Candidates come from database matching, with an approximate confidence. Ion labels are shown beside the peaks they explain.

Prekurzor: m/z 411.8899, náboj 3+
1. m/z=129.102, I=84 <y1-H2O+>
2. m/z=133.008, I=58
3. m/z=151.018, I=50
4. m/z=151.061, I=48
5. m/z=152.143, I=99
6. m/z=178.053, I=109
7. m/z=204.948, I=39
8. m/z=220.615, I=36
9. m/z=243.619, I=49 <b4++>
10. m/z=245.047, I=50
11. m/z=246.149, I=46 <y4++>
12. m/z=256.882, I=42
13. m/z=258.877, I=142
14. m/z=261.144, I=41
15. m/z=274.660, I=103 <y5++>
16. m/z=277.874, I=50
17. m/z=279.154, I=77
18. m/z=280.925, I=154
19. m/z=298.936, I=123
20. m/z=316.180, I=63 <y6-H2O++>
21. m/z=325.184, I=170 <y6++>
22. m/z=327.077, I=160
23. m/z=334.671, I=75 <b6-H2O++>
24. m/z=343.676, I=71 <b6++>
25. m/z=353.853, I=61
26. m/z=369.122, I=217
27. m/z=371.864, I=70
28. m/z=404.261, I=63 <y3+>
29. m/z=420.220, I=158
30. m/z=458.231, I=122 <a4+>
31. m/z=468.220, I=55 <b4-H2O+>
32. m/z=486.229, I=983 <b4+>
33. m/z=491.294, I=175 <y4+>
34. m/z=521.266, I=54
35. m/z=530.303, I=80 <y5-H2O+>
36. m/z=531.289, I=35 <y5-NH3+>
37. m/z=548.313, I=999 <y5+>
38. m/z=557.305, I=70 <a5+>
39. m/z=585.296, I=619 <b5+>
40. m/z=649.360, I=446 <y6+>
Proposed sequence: ERAEVTGSTRK
Estimated confidence: high, 99%
Elemental formula: C49H88N18O19
Matched intensity: 70%
Cleavages seen: 5 of 10
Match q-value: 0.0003
Organism: Flavobacterium johnsoniae
Neutral mass: 1232.648 Da
Residues the ladder does not order: E1-E4, T9-K11

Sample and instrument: Sample source (organism): Flavobacterium johnsoniae. The study asks which PorP/SprF-like shuttle proteins recognize Type B C-terminal domains (CTDs) of type IX secretion substrates in Flavobacterium johnsoniae. Strains producing sfGFP fused to various CTDs, or periplasmic sfGFP as a control, were cross-linked and anti-GFP pull-downs were analysed by label-free quantitative proteomics, with three biological replicates each injected three times. Cleavage enzyme: trypsin. Source instrument: Q Exactive Plus. Fragments with a clear isotope pattern were recalculated as singly charged ions.